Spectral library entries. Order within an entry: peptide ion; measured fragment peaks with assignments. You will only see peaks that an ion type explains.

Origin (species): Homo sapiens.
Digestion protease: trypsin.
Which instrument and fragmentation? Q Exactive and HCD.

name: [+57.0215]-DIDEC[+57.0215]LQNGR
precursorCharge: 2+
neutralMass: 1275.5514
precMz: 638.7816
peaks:
133.043=5 <C(cam) immonium>
145.060=7 <a1>
158.093=2 <y1-NH3>
173.056=2 <b1>
175.119=7 <y1>
232.140=11 <y2>
245.076=3 <DE internal>
258.144=100 <a2>
286.139=11 <b2>
329.155=4 <y3-NH3>
346.182=12 <y3>
383.154=2 <b3-H2O>
387.096=1 <DEC[+57.0215]-H2O internal>
401.165=8 <b3>
402.178=2 <C[+57.0215]LQ internal>
405.106=6 <DEC[+57.0215] internal>
456.231=2 <y4-H2O>
457.214=4 <y4-NH3>
474.240=13 <y4>
530.212=2 <b4>
570.300=2 <y5-NH3>
587.325=14 <y5>
730.329=3 <y6-NH3>
747.355=24 <y6>
858.388=6 <y7-H2O>
859.378=4 <y7-NH3>
876.397=25 <y7>
973.413=3 <y8-H2O>
974.401=8 <y8-NH3>
991.424=78 <y8>
//
Confidence in the match: 0.85